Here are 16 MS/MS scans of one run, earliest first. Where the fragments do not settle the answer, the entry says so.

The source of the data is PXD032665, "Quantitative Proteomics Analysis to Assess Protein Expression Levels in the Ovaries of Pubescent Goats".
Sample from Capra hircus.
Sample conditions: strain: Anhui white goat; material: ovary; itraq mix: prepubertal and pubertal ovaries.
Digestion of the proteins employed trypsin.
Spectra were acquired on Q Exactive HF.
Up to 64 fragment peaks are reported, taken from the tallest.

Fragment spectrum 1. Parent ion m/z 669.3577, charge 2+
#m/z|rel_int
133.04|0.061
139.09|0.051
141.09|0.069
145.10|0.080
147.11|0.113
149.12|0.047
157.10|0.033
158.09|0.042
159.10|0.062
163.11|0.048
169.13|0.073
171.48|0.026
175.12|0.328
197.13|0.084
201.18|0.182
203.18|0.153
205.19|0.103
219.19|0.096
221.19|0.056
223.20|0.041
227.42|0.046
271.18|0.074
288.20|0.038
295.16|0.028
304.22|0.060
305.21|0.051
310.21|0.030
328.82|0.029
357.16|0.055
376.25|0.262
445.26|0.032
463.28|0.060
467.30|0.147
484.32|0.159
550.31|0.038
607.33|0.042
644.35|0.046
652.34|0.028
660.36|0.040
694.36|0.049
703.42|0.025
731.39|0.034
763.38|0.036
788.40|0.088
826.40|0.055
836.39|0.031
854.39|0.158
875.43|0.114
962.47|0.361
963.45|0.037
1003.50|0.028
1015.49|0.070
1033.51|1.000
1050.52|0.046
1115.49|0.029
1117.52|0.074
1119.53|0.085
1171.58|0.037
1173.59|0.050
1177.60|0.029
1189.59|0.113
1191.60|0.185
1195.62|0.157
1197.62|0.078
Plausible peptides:
1. (+304.21)-ASSGSC(+57.02)PVIR (prob. 0.99)
Chemical formula: C48[13C]7H96N17[15N]O18S
Precursor error: -5.0 ppm
Ion assignments: [(962.47, "y9"), (175.12, "y1"), (376.25, "b1"), (484.32, "y4"), (854.39, "b6"), (467.30, "y4-NH3"), (875.43, "y8"), (788.40, "y7"), (271.18, "y2-NH3"), (133.04, "immonium C(cam)"), (463.28, "b2"), (357.16, "int(C(+57.02)PV)"), (826.40, "a6"), (694.36, "b5"), (1050.52, "b8"), (644.35, "y5"), (607.33, "b4"), (158.09, "y1-NH3"), (660.36, "p-H2O++"), (288.20, "y2"), (550.31, "b3"), (731.39, "y6"), (445.26, "b2-H2O"), (836.39, "b6-H2O"), (310.21, "int(PVI)")]

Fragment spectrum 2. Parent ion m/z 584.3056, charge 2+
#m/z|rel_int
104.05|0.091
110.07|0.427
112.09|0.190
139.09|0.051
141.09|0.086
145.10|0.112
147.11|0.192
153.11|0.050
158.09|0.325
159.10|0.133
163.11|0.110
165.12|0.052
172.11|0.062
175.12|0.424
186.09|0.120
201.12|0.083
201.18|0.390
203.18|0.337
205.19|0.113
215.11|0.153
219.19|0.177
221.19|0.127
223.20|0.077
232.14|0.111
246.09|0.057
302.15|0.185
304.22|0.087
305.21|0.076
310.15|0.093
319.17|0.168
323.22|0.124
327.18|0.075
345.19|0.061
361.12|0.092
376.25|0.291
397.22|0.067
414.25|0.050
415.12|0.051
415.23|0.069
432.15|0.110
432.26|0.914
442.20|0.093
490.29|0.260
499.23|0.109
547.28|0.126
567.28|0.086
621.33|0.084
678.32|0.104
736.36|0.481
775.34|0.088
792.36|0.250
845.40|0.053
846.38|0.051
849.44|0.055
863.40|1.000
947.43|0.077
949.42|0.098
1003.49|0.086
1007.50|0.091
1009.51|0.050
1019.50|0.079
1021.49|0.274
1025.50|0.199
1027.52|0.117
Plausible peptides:
1. (+304.21)-ANMDLSGR (prob. 0.99)
Chemical formula: C40[13C]7H82N15[15N]O16S
Precursor error: -4.6 ppm
Ion assignments: [(432.26, "y4"), (736.36, "b4"), (175.12, "y1"), (158.09, "y1-NH3"), (376.25, "b1"), (490.29, "b2"), (792.36, "y7"), (112.09, "immonium R-NH3"), (302.15, "y3-NH3"), (319.17, "y3"), (215.11, "y2-NH3"), (547.28, "y5"), (232.14, "y2"), (678.32, "y6"), (361.12, "int(NMD)"), (104.05, "immonium M"), (775.34, "y7-NH3"), (621.33, "b3"), (201.12, "int(LS)"), (305.21, "whole tag"), (415.23, "y4-NH3"), (246.09, "int(NM)"), (849.44, "b5"), (414.25, "y4-H2O")]

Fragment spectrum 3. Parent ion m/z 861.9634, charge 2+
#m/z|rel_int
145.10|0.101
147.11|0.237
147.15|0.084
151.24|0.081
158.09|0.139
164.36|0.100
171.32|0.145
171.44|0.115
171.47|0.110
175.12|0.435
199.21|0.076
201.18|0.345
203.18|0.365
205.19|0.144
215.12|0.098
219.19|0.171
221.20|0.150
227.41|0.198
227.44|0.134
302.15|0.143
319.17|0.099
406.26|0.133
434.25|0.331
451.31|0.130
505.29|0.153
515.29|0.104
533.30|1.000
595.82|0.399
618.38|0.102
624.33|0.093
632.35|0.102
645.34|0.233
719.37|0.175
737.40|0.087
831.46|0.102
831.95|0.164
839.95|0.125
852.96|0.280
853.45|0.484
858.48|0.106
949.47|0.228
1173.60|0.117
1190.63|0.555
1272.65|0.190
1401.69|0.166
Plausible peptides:
1. (+304.21)-EALRTEADTISGR (prob. 0.99)
Chemical formula: C64[13C]7H123N22[15N]O26
Precursor error: -5.4 ppm
Ion assignments: [(533.30, "y5"), (1190.63, "b8"), (853.45, "p-NH3++"), (175.12, "y1"), (595.82, "b8++"), (434.25, "b1"), (852.96, "p-H2O++"), (645.34, "y12++"), (949.47, "y9"), (1272.65, "y12-NH3"), (719.37, "y7"), (505.29, "b2"), (302.15, "y3-NH3"), (158.09, "y1-NH3"), (406.26, "a1"), (1173.60, "b8-NH3"), (515.29, "y5-H2O"), (618.38, "b3"), (319.17, "y3"), (215.12, "y2-NH3"), (737.40, "b11-H2O++")]

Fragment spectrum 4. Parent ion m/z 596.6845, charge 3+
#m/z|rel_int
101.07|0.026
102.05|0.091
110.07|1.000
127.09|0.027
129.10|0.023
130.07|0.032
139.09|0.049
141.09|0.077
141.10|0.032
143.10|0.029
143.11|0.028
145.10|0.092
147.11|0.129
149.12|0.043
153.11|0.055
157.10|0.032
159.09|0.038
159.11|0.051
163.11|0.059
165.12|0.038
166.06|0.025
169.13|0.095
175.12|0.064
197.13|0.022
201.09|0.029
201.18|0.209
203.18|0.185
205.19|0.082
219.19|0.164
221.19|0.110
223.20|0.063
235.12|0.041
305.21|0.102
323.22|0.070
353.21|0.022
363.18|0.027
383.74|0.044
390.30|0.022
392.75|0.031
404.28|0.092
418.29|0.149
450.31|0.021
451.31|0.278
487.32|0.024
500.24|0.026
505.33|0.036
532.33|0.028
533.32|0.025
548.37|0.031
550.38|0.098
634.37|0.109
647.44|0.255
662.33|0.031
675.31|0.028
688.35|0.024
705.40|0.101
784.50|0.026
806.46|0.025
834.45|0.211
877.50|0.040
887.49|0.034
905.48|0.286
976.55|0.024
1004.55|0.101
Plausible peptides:
1. (+304.21)-ISEAEAVHPVK(+304.21) (prob. 0.99)
Chemical formula: C66[13C]14H134N20[15N]2O23
Precursor error: -4.8 ppm
Ion assignments: [(110.07, "immonium H"), (905.48, "b6"), (451.31, "y1"), (647.44, "y3"), (834.45, "b5"), (418.29, "b1"), (634.37, "b3"), (705.40, "b4"), (1004.55, "b7"), (550.38, "y2"), (169.13, "int(PV-CO)"), (102.05, "immonium E"), (235.12, "int(HP)"), (505.33, "b2"), (392.75, "y4++"), (201.09, "int(EA)"), (784.50, "y4"), (533.32, "y7-H2O++"), (487.32, "b2-H2O"), (197.13, "int(PV)"), (390.30, "a1")]

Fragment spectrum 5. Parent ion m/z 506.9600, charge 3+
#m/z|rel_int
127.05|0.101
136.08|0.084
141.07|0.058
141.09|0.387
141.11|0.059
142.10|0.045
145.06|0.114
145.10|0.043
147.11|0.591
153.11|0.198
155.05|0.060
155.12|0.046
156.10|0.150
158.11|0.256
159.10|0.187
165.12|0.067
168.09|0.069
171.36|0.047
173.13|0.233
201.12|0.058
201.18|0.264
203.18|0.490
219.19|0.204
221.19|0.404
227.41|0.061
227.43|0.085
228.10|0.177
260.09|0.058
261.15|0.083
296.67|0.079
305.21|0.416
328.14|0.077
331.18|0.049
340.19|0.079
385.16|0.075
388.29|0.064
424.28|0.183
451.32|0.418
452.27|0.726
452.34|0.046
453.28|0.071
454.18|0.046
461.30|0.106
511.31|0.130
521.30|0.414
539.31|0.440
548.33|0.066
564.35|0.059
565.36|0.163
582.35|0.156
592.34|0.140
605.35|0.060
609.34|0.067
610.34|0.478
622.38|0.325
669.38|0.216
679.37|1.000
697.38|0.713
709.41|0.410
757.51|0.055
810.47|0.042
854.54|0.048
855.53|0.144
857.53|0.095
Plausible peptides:
1. (+304.21)-FSASISGNK(+304.21) (prob. 0.99)
Chemical formula: C53[13C]14H111N17[15N]2O20
Precursor error: -5.4 ppm
Ion assignments: [(679.37, "b4-H2O"), (452.27, "b1"), (697.38, "b4"), (610.34, "b3"), (539.31, "b2"), (451.32, "y1"), (305.21, "whole tag"), (521.30, "b2-H2O"), (709.41, "y4"), (622.38, "y3"), (173.13, "int(SI-CO)"), (669.38, "a4"), (424.28, "a1"), (565.36, "y2"), (582.35, "a3"), (592.34, "b3-H2O"), (511.31, "a2"), (145.06, "int(SG)"), (127.05, "int(SG-H2O)"), (548.33, "y2-NH3"), (605.35, "y3-NH3"), (201.12, "int(SI)"), (810.47, "b5")]

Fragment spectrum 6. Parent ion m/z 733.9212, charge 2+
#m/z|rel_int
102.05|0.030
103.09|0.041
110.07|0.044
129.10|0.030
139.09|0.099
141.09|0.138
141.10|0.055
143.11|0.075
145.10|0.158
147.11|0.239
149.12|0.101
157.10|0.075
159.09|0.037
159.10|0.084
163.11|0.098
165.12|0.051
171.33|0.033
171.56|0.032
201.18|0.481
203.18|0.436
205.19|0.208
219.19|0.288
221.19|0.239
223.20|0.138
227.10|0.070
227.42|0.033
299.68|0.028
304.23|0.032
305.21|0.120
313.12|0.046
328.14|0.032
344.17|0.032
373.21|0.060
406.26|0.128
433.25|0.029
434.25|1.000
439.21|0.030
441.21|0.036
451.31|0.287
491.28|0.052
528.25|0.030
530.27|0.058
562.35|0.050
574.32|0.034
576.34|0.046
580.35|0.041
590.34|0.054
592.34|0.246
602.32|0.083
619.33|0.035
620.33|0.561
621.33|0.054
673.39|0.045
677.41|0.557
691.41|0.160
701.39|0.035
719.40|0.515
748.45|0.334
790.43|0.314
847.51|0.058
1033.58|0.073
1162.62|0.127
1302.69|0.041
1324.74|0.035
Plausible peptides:
1. (+304.21)-EWVAPEK(+304.21) (prob. 0.99)
Chemical formula: C54[13C]14H107N15[15N]2O18
Precursor error: -7.6 ppm
Ion assignments: [(434.25, "b1"), (620.33, "b2"), (677.41, "y3"), (719.40, "b3"), (748.45, "y4"), (790.43, "b4"), (451.31, "y1"), (592.34, "a2"), (691.41, "a3"), (406.26, "a1"), (305.21, "whole tag"), (602.32, "b2-H2O"), (1033.58, "y6"), (847.51, "y5"), (562.35, "y2-H2O"), (580.35, "y2"), (159.09, "immonium W"), (701.39, "b3-H2O"), (102.05, "immonium E")]

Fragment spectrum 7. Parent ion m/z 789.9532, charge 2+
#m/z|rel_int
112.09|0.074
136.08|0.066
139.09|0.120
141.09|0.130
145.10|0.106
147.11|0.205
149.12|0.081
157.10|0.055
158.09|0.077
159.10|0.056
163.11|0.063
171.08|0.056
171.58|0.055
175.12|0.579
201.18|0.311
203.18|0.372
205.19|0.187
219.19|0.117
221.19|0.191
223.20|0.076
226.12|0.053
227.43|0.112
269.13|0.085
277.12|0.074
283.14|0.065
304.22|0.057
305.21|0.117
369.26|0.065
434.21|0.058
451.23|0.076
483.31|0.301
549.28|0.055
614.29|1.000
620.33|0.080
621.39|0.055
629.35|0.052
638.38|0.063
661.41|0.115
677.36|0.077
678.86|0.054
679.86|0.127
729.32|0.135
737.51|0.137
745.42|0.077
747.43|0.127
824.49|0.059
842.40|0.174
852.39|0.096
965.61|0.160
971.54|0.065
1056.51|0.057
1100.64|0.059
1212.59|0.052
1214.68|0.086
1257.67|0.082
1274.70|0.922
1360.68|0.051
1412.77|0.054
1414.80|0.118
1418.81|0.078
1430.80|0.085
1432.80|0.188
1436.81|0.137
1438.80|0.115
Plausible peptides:
1. (+304.21)-K(+304.21)IDYFER (prob. 0.99)
Chemical formula: C59[13C]14H115N17[15N]2O19
Precursor error: -6.9 ppm
Ion assignments: [(614.29, "y4"), (175.12, "y1"), (842.40, "y6"), (965.61, "b3"), (737.51, "b1"), (729.32, "y5"), (305.21, "whole tag"), (158.09, "y1-NH3"), (451.23, "y3"), (112.09, "immonium R-NH3"), (136.08, "immonium Y"), (638.38, "b5++"), (434.21, "y3-NH3")]

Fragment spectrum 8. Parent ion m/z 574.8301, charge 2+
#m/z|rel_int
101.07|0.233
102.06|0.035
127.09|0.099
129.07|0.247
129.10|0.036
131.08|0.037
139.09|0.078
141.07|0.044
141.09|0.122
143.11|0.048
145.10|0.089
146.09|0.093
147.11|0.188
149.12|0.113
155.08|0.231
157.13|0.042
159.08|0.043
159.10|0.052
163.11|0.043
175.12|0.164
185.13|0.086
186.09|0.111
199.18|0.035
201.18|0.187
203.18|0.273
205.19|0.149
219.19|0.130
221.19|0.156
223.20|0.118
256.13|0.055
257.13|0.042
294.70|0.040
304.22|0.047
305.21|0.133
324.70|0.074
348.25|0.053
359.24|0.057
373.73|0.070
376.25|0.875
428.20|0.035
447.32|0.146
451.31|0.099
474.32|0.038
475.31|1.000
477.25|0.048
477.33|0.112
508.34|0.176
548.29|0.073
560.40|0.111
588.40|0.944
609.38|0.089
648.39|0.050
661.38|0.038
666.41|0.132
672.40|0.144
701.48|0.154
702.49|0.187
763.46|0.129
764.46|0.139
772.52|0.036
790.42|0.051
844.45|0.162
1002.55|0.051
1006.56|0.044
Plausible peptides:
1. (+304.21)-GDALEALR (prob. 0.60)
2. (+304.21)-DGALELAR (prob. 0.30)
More than one peptide fits the precursor and some of the fragments.
Ion assignments for the leading candidate: [(175.12, "y1"), (672.40, "y6"), (548.29, "b3"), (359.24, "y3"), (790.42, "b5"), (477.25, "b2"), (661.38, "b4"), (102.06, "immonium E")]
Probable co-eluting peptide: (+304.21)-AVLIAGQPGTGK(+304.21)/3 at m/z 574.02, with y1 451.31, b2 475.31, y2 508.34, b3 588.40, y3 609.38, y4 666.41, b4 701.48, y5 763.46, b5 772.52

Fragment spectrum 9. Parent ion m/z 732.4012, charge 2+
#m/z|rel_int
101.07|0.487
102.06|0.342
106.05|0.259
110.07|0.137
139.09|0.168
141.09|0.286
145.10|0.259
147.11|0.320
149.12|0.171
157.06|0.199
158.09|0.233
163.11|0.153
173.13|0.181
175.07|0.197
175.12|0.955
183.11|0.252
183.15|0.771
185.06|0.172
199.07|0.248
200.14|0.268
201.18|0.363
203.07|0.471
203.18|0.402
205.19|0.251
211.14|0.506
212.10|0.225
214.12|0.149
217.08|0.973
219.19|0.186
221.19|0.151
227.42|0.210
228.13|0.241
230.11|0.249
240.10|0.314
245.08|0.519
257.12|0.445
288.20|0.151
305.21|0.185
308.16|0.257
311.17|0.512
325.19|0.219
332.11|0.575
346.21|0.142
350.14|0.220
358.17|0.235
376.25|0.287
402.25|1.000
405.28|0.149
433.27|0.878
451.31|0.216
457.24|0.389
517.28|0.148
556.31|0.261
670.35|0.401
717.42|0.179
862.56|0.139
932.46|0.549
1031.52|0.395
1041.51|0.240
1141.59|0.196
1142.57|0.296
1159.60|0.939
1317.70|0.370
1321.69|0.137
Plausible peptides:
1. (+304.21)-QVANMVDNLR (prob. 0.99)
Chemical formula: C54[13C]7H106N19[15N]O19S
Precursor error: +0.6 ppm
Ion assignments: [(402.25, "y3"), (175.12, "y1"), (433.27, "b1"), (932.46, "y8"), (101.07, "immonium Q"), (1031.52, "y9"), (158.09, "y1-NH3"), (717.42, "b4"), (288.20, "y2"), (405.28, "a1"), (517.28, "y4")]

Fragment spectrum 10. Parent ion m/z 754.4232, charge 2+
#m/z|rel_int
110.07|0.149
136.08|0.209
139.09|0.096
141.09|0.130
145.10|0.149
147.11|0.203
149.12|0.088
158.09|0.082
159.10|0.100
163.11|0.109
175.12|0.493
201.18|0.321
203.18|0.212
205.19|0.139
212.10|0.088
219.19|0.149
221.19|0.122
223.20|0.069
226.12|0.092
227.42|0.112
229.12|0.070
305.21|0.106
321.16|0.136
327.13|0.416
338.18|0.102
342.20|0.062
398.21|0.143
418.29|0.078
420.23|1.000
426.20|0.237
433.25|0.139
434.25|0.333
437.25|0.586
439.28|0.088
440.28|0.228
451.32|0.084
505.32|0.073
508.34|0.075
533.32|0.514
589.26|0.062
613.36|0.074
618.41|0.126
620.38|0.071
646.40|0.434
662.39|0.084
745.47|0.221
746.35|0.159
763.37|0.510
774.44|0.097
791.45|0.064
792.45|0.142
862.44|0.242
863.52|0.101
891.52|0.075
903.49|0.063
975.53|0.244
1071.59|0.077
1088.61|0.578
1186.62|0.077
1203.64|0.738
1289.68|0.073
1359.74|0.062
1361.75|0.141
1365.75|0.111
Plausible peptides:
1. (+304.21)-DLIVPNDVYR (prob. 0.99)
Chemical formula: C61[13C]7H110N17[15N]O20
Precursor error: -2.0 ppm
Ion assignments: [(420.23, "b1"), (437.25, "y3"), (1088.61, "y9"), (533.32, "b2"), (763.37, "y6"), (175.12, "y1"), (646.40, "b3"), (327.13, "int(PND)"), (975.53, "y8"), (862.44, "y7"), (426.20, "int(VPND)"), (745.47, "b4"), (136.08, "immonium Y"), (746.35, "y6-NH3"), (321.16, "y2-NH3"), (618.41, "a3"), (338.18, "y2"), (212.10, "int(PN)"), (158.09, "y1-NH3"), (1071.59, "b7"), (505.32, "a2"), (589.26, "int(PNDVY)")]

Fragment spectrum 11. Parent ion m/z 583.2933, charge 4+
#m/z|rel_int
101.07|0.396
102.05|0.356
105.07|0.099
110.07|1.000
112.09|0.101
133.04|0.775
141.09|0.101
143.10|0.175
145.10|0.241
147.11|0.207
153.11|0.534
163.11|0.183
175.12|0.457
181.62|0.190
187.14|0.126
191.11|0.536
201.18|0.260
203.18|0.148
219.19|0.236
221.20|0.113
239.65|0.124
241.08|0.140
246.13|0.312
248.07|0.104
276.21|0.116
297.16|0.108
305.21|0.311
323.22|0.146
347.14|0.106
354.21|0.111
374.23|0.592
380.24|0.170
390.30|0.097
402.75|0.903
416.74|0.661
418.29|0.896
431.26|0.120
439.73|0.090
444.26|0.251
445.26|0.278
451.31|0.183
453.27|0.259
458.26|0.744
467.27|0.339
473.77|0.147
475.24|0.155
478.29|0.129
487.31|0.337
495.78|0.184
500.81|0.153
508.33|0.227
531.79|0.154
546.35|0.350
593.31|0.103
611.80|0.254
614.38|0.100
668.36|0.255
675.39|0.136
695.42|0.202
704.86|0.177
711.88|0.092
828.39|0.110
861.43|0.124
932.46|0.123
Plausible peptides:
1. (+304.21)-LQESC(+57.02)SVC(+57.02)LAGLDDFRR (prob. 0.99)
Chemical formula: C90[13C]7H160N29[15N]O32S2
Precursor error: -0.9 ppm
Ion assignments: [(418.29, "b1"), (133.04, "immonium C(cam)"), (175.12, "y1"), (101.07, "immonium Q"), (102.05, "immonium E"), (546.35, "b2"), (611.80, "y10++"), (704.86, "y12++"), (475.24, "y8++"), (531.79, "y9++"), (675.39, "b3"), (478.29, "y3"), (239.65, "y3++"), (861.43, "y7-NH3"), (932.46, "y8-NH3"), (828.39, "y14++"), (297.16, "y4++"), (347.14, "int(C(+57.02)SV)"), (593.31, "y4"), (112.09, "immonium R-NH3"), (390.30, "a1"), (439.73, "y7++")]

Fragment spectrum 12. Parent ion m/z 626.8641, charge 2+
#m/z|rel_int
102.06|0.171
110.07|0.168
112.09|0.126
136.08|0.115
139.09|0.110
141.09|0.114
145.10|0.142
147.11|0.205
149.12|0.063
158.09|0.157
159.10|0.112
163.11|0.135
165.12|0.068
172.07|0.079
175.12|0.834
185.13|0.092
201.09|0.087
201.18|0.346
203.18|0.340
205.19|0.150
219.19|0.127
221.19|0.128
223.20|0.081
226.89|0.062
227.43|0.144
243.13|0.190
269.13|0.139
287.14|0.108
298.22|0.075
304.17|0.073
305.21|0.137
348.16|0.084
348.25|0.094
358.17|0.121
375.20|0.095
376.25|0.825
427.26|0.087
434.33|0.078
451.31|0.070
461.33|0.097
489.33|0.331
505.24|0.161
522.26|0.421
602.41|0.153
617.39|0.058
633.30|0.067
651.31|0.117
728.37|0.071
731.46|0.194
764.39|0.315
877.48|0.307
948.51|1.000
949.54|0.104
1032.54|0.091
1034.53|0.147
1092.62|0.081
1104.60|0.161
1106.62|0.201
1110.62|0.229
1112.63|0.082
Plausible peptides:
1. (+304.21)-AILEFAER (prob. 0.99)
Chemical formula: C50[13C]7H93N14[15N]O16
Precursor error: +0.5 ppm
Ion assignments: [(175.12, "y1"), (376.25, "b1"), (522.26, "y4"), (489.33, "b2"), (764.39, "y6"), (877.48, "y7"), (731.46, "b4"), (243.13, "int(LE)"), (102.06, "immonium E"), (505.24, "y4-NH3"), (158.09, "y1-NH3"), (602.41, "b3"), (305.21, "whole tag"), (112.09, "immonium R-NH3"), (358.17, "y3-NH3"), (651.31, "y5"), (287.14, "y2-NH3"), (461.33, "a2"), (375.20, "y3"), (348.25, "a1"), (201.09, "int(AE)"), (348.16, "int(EFA)"), (304.17, "y2"), (633.30, "y5-H2O")]

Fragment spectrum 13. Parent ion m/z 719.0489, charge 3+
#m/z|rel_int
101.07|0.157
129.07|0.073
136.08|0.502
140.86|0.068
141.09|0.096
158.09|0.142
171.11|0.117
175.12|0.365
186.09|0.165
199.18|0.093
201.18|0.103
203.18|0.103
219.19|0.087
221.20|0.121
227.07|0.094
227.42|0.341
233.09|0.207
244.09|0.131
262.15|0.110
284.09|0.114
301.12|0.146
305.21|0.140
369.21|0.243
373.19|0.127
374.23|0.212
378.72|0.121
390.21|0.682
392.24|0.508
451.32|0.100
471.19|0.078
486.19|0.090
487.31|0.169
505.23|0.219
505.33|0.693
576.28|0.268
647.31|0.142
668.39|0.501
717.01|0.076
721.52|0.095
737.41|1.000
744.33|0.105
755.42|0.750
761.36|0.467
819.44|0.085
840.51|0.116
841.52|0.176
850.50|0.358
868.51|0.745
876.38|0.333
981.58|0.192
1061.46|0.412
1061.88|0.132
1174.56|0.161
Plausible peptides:
1. (+304.21)-SIYSLILGQDNAADQSR (prob. 0.99)
Chemical formula: C85[13C]7H151N26[15N]O32
Precursor error: +1.2 ppm
Ion assignments: [(737.41, "b4-H2O"), (755.42, "b4"), (868.51, "b5"), (505.33, "b2"), (390.21, "y3"), (392.24, "b1"), (136.08, "immonium Y"), (668.39, "b3"), (761.36, "y7"), (1061.46, "y10"), (175.12, "y1"), (850.50, "b5-H2O"), (876.38, "y8"), (576.28, "y5"), (505.23, "y4"), (981.58, "b6"), (487.31, "b2-H2O"), (186.09, "int(GQ)"), (1174.56, "y11"), (101.07, "immonium Q"), (301.12, "int(GQD)"), (647.31, "y6"), (158.09, "y1-NH3"), (305.21, "whole tag"), (244.09, "int(QD)"), (373.19, "y3-NH3"), (840.51, "a5"), (262.15, "y2"), (744.33, "y7-NH3")]

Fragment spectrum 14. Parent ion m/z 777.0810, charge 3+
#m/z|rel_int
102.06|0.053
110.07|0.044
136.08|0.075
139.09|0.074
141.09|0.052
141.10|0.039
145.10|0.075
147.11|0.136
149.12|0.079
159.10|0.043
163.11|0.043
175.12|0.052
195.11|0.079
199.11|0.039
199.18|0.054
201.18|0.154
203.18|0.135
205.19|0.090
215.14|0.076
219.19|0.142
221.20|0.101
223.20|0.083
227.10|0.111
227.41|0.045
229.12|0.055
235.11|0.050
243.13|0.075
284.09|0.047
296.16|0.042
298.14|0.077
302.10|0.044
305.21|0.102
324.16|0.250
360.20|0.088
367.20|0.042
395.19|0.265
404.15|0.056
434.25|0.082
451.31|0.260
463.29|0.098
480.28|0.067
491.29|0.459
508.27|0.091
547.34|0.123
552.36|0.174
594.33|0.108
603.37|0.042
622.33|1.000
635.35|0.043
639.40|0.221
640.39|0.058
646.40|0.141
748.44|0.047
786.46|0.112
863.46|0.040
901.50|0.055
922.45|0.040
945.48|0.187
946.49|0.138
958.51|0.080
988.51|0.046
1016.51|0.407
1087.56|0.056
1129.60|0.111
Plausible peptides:
1. (+304.21)-WMPPEAILEGDFSTK(+304.21) (prob. 0.99)
Chemical formula: C93[13C]14H165N23[15N]2O30S
Precursor error: -3.2 ppm
Ion assignments: [(622.33, "b2"), (491.29, "b1"), (1016.51, "b6"), (395.19, "int(PPEA)"), (451.31, "y1"), (324.16, "int(PPE)"), (639.40, "y3"), (945.48, "b5"), (552.36, "y2"), (786.46, "y4"), (1129.60, "b7"), (227.10, "int(PE)"), (594.33, "a2"), (463.29, "a1"), (508.27, "int(PPEAI)"), (958.51, "y6"), (195.11, "int(PP)"), (298.14, "int(PEA)"), (215.14, "int(LE-CO)"), (243.13, "int(LE)"), (1087.56, "y7"), (901.50, "y5"), (102.06, "immonium E"), (284.09, "int(EGD-H2O)"), (302.10, "int(EGD)"), (199.11, "int(PE-CO)")]

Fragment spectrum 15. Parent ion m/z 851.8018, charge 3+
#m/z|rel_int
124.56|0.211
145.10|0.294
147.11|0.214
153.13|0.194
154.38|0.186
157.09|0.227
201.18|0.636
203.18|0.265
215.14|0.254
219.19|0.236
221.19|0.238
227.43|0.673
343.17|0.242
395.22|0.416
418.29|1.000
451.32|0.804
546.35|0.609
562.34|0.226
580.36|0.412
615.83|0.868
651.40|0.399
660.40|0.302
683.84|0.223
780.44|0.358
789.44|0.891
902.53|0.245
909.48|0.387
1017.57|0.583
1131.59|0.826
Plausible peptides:
1. (+304.21)-LQNELDNVSTLLEEAEK(+304.21) (prob. 0.99)
Chemical formula: C96[13C]14H185N27[15N]2O39
Precursor error: +1.6 ppm
Ion assignments: [(418.29, "b1"), (789.44, "b4"), (1131.59, "b7"), (451.32, "y1"), (546.35, "b2"), (1017.57, "b6"), (580.36, "y2"), (651.40, "y3"), (909.48, "y5"), (780.44, "y4"), (660.40, "b3"), (215.14, "int(TL)"), (902.53, "b5"), (562.34, "y2-H2O")]

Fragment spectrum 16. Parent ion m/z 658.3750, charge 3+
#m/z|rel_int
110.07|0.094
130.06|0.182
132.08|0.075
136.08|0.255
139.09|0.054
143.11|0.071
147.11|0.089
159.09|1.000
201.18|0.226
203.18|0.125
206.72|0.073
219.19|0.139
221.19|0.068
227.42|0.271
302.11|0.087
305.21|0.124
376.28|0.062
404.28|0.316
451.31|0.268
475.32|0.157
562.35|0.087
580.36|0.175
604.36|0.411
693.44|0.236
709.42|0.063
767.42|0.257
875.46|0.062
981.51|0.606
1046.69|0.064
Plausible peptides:
1. (+304.21)-VAEYVDWILEK(+304.21) (prob. 0.99)
Chemical formula: C79[13C]14H145N19[15N]2O25
Precursor error: -5.0 ppm
Ion assignments: [(159.09, "immonium W"), (981.51, "b6"), (604.36, "b3"), (404.28, "b1"), (451.31, "y1"), (767.42, "b4"), (136.08, "immonium Y"), (693.44, "y3"), (580.36, "y2"), (475.32, "b2"), (562.35, "y2-H2O"), (302.11, "int(DW)"), (376.28, "a1")]